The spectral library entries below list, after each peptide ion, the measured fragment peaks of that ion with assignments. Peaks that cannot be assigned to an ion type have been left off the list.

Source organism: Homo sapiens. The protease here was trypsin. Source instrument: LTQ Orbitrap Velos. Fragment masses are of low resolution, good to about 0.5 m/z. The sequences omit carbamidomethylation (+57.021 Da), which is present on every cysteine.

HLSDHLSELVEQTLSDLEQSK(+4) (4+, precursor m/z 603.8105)
(352.21 | 7) <b6(2+)>
(362.23 | 4) <y6(2+)>
(366.18 | 5) <y3>
(462.17 | 13) <y8(2+)>
(495.26 | 23) <y4>
(497.29 | 70) <b13(3+)>
(534.97 | 29) <b14(3+)>
(566.41 | 41) <b10(2+)>
(630.86 | 30) <b11(2+)>
(694.94 | 43) <b12(2+)>
(723.30 | 31) <y6>
(736.47 | 97) <b13-18(2+)>
(745.44 | 91) <b13(2+)>
(747.68 | 19) <y13(2+)>
(754.73 | 24) <b20(3+)>
(801.98 | 24) <b14(2+)>
(810.34 | 100) <y7>
(811.32 | 22) <y7+i>
(846.56 | 14) <y15-18(2+)>
(903.01 | 35) <b16(2+) or y16-18(2+)>
(923.38 | 11) <y8>
(924.30 | 4) <y8+i>
(959.61 | 11) <b17(2+)>
(1024.47 | 7) <y9>
Estimated probability: 99%

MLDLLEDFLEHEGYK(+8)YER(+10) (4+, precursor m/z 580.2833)
(217.05 | 5) <a2>
(245.07 | 3) <b2>
(447.96 | 2) <y10(3+)>
(497.09 | 6) <y11(3+)>
(535.43 | 9) <y12(3+)>
(653.72 | 11) <y15(3+)>
(692.04 | 100) <y16(3+)>
(715.56 | 10) <b6>
(729.85 | 48) <y17(3+)>
(776.37 | 48) <y5>
(866.97 | 8) <y13(2+)>
(923.59 | 6) <y14(2+)>
Estimated probability: 99%